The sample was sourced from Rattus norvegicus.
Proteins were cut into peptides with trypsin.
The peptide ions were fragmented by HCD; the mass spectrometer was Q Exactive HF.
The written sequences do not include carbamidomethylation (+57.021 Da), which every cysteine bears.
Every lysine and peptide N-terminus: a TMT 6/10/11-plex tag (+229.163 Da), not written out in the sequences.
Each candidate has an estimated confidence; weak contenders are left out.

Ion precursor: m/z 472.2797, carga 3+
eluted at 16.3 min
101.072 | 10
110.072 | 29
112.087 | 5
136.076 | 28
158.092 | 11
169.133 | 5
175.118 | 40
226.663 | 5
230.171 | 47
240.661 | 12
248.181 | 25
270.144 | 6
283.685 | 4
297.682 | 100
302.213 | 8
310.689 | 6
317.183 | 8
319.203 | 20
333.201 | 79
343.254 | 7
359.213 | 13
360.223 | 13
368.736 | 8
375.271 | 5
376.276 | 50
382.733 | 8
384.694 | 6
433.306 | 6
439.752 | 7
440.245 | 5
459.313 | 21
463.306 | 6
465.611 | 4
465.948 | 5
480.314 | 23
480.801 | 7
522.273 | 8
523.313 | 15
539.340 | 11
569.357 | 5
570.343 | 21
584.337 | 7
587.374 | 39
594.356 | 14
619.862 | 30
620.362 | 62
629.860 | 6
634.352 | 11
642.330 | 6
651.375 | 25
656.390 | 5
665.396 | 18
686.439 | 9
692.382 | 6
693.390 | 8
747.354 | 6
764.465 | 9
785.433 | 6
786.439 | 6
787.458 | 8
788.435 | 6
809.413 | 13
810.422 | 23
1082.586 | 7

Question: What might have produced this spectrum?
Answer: LHNAVQM(+15.99)K
Est. probability: 0.99
Other contenders: n/a

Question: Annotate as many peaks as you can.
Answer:
- 101.072: immonium Q
- 110.072: immonium H
- 230.171: tag ion
- 240.661: b2++
- 297.682: b3++
- 333.201: b4++
- 343.254: b1+
- 376.276: y1+
- 382.733: b5++
- 459.313: y2-CH4SO+
- 480.314: b2+
- 523.313: y2+
- 587.374: y3-CH4SO+
- 594.356: b3+
- 651.375: y3+
- 665.396: b4+
- 686.439: y4-CH4SO+
- 764.465: b5+

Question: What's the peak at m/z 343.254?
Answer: The ion b1+ gives the peak at m/z 343.254; it corresponds to the first residue (L), charge 1+.

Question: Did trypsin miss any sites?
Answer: It has none.

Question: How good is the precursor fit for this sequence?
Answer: The m/z calculates to 472.2795, so the error is +0.3 ppm.